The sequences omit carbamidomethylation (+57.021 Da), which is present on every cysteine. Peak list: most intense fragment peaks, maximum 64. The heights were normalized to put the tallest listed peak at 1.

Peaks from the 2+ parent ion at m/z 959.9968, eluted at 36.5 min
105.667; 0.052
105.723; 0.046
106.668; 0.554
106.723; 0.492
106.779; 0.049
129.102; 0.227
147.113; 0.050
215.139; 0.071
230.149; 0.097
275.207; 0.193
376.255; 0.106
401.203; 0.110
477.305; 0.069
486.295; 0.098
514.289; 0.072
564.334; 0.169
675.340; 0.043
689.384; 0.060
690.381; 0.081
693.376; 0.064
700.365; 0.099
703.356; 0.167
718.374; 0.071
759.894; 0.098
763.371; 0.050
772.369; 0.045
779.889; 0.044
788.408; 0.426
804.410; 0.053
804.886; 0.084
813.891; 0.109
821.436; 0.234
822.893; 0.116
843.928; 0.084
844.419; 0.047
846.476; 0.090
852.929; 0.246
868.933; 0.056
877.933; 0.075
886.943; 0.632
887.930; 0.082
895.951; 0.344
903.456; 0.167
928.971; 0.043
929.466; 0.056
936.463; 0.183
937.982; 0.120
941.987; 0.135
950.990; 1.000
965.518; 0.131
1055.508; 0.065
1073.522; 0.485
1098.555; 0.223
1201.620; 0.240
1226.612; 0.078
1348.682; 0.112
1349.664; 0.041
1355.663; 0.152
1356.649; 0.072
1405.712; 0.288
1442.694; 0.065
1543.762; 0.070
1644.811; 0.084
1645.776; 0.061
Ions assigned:
- y1-H2O, 129.10
- y1, 147.11
- b2, 215.14
- internal TK, 230.15
- y2, 275.21
- y3, 376.26
- b4, 401.20
- y4, 477.31
- a5, 486.30
- b5, 514.29
- y5, 564.33
- a7, 690.38
- y6, 693.38
- b7-H2O, 700.37
- y12 2+, 703.36
- b7, 718.37
- y13 2+, 759.89
- b14-H2O 2+, 763.37
- b14 2+, 772.37
- y14-NH3 2+, 779.89
- y14 2+, 788.41
- y7-NH3, 804.41
- b15-H2O 2+, 813.89
- y7, 821.44
- b15 2+, 822.89
- y15-H2O 2+, 843.93
- y15-NH3 2+, 844.42
- b8, 846.48
- y15 2+, 852.93
- b16-H2O 2+, 877.93
- b16 2+, 886.94
- y16 2+, 903.46
- y8, 936.46
- p-H2O 2+, 950.99
- b9-H2O, 965.52
- y9-H2O, 1055.51
- y9, 1073.52
- b10, 1098.56
- y10, 1201.62
- b11, 1226.61
- y11, 1348.68
- b12, 1355.66
- y12, 1405.71
- b13, 1442.69
Possible identities: {"LTEGLGFKHDQESTTKK": "almost certain, 99%"}
Modified residues: none
Intensity explained: 74%
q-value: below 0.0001
Precursor neutral mass: 1917.979 Da
Order taken from the database: none

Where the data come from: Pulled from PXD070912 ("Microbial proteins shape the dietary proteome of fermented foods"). Experimental condition: material: tempeh; extract: SDS lysate, S-Trap tryptic peptides. Protease: trypsin. Spectra from Orbitrap Exploris 480, fragmentation method HCD.